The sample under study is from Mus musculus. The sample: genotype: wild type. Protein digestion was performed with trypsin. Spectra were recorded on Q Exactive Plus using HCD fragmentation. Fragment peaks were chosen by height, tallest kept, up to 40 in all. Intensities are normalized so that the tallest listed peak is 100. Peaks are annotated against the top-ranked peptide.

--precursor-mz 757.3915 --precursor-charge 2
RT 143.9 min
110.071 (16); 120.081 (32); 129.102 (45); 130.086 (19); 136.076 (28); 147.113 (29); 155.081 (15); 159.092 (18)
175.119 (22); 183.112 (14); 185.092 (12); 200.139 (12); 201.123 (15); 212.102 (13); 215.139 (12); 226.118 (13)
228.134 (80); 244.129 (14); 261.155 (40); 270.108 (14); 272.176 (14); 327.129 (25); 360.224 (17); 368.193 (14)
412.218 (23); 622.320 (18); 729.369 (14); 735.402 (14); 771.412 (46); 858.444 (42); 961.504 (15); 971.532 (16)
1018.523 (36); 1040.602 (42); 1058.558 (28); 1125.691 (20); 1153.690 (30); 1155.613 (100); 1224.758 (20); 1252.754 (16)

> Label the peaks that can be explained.
175.119 = y1, 771.412 = y6, 858.444 = y7, 971.532 = y8, 1058.558 = y9, 1155.613 = y10, 228.134 = b2, 200.139 = a2, 159.092 = imm(W)

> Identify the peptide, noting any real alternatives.
INMPSLSPAELWR
Conf.: highly likely

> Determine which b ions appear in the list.
b2.

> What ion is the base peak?
m/z 1155.613 is identified as y10, representing the last 10 residues (PSLSPAELWR), charge 1+.